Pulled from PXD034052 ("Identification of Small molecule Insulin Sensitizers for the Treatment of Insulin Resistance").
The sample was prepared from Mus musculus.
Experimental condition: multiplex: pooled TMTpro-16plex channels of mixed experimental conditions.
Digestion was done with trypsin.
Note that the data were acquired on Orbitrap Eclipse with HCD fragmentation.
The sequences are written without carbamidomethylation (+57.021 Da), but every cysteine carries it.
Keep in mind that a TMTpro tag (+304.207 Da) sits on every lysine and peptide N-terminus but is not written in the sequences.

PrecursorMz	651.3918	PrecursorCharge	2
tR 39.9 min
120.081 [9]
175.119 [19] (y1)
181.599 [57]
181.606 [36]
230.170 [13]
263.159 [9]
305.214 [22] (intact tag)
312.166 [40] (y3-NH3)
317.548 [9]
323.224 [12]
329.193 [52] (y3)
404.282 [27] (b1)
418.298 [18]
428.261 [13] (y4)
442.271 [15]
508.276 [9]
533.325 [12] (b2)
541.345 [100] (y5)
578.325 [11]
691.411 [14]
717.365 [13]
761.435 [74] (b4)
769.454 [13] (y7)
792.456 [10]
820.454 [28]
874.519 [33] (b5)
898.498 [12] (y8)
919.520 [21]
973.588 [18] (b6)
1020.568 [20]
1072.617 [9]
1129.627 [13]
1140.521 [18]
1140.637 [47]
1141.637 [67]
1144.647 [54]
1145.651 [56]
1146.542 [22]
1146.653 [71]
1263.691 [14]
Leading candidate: VELDLVPGR (almost certain)
Modifications: only the fixed ones
Precursor error: +1.2 ppm
Bond coverage: 6 of 8
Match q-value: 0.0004
Observed mass: 1300.769 Da
Termini: one end was not made by the enzyme